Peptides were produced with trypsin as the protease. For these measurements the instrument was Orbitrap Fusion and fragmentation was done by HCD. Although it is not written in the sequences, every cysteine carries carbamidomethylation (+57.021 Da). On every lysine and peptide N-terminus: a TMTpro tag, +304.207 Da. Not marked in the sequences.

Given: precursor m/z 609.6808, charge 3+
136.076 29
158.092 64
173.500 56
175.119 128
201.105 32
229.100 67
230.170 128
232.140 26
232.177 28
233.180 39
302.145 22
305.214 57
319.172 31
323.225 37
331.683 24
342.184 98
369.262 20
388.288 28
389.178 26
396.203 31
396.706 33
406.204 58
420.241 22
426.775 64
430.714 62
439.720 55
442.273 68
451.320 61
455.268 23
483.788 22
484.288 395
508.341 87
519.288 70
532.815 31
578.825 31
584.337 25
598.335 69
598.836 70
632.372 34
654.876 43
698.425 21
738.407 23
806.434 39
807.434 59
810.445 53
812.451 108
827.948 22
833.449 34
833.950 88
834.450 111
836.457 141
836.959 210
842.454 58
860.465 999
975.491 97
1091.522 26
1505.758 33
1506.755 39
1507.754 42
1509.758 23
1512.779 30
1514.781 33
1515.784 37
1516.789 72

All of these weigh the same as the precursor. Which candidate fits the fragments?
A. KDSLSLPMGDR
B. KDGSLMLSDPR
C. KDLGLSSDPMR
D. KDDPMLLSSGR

It's D: KDDPMLLSSGR. b and y ions matched in the spectrum: 4 for A, 4 for B, 4 for C and 14 for D.

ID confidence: very strong, 99%
Fragment matches: y1-NH3+ 158.09, y1+ 175.12, internal PM-CO 201.11, internal PM 229.10, y2+ 232.14, y3-NH3+ 302.15, cleaved tag 305.21, y3+ 319.17, internal PML 342.18, b1++ 369.26, y4-NH3+ 389.18, y4+ 406.20, b2++ 426.78, internal PMLL 455.27, b3++ 484.29, y5+ 519.29, b4++ 532.82, b5++ 598.34, b5++ 13C 598.84, y6+ 632.37, b6++ 654.88, y8-H2O+ 842.45, y8+ 860.47, y9+ 975.49